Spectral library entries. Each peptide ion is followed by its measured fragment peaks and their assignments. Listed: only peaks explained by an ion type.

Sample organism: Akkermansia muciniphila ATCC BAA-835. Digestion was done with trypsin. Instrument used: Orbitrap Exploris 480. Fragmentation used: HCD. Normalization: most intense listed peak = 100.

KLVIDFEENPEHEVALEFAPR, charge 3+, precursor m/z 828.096
101.107 , 12 = a1 / 102.055 , 8 = imm E / 110.071 , 41 = imm H / 120.081 , 26 = imm F / 175.119 , 20 = y1
185.165 , 82 = internal LV-CO / 213.160 , 62 = internal LV / 224.175 , 11 = b2-H2O / 225.158 , 11 = b2-NH3 / 242.186 , 20 = b2
255.146 , 13 = y2-NH3 / 267.111 , 9 = internal EH / 272.172 , 20 = y2 / 313.261 , 7 = a3 / 323.245 , 14 = b3-H2O
324.227 , 8 = b3-NH3 / 326.243 , 8 = internal LVI / 328.186 , 11 = internal VID / 341.255 , 29 = b3 / 343.208 , 10 = y3
426.348 , 10 = a4 / 454.339 , 17 = b4 / 490.278 , 30 = y4 / 569.370 , 14 = b5 / 584.809 , 35 = y10²⁺
619.321 , 25 = y5 / 697.854 , 30 = y12²⁺ / 726.359 , 17 = b12²⁺ / 732.404 , 30 = y6 / 754.881 , 22 = y13²⁺
790.884 , 33 = b13²⁺ / 803.443 , 57 = y7 / 819.404 , 23 = y14²⁺ / 822.421 , 25 = precursor-NH3³⁺ / 875.932 , 15 = b15²⁺
883.926 , 14 = y15²⁺ / 902.511 , 55 = y8 / 957.457 , 49 = y16²⁺ / 974.517 , 16 = b8 / 1014.970 , 74 = y17²⁺
1031.554 , 57 = y9 / 1071.516 , 100 = y18²⁺ / 1088.566 , 25 = b9 / 1112.544 , 14 = y19-NH3²⁺ / 1121.050 , 88 = y19²⁺
1168.612 , 45 = y10 / 1177.586 , 42 = y20²⁺ / 1297.646 , 9 = y11 / 1314.660 , 21 = b11 / 1394.707 , 40 = y12
Match confidence: 0.99